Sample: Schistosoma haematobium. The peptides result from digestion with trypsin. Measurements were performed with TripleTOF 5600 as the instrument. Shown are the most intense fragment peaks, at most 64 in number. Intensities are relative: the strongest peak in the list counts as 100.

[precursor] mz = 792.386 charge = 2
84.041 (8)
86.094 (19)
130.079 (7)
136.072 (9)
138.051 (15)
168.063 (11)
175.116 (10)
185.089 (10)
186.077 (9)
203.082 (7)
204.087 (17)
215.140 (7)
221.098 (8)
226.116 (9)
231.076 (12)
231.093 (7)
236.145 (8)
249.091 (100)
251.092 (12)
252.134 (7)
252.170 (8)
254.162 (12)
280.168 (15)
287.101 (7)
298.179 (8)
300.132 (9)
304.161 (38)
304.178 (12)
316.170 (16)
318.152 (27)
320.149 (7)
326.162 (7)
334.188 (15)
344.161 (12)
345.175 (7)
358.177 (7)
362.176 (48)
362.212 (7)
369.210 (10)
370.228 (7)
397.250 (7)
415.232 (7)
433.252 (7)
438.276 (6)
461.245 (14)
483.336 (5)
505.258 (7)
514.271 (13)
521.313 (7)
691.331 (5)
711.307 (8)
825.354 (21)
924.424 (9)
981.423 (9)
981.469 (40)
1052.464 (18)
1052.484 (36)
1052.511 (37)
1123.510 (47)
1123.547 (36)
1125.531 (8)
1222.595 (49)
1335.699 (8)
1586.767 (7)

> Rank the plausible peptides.
M[+15.9949]TLVAAGVNYEDER
Estimated confidence: 0.99

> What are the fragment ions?
imm(L/I) 86.094
y1+ 175.116
a2+ 221.098
b2-H2O+ 231.076
b2+ 249.091
b3-CH4SO+ 298.179
y2+ 304.161
b3-H2O+ 344.161
b3+ 362.176
a4+ 433.252
b4+ 461.245
b5-H2O+ 514.271
y5+ 711.307
y7+ 924.424
y8+ 981.423
y9+ 1052.464
y10+ 1123.510

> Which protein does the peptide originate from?
Glutathione S-transferase class-mu 28 kDa isozyme (P30113), residues 22 to 35; number of other genes with the same peptide: 1.